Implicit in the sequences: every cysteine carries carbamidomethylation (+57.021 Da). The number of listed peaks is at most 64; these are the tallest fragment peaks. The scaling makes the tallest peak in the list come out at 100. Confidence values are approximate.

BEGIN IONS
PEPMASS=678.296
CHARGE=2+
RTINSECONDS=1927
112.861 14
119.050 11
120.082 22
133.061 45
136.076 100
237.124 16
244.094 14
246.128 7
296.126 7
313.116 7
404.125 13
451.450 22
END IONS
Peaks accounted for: 133.06 [y1]; 136.08 [imm Y]; 244.09 [b2]; 296.13 [y2]; 404.13 [b3]
Suggested sequence: DQCIVDDITYN (confidence 75%)

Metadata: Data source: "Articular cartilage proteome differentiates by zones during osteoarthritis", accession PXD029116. Material from Homo sapiens was analysed. Protease used: trypsin. Instrument: Q Exactive.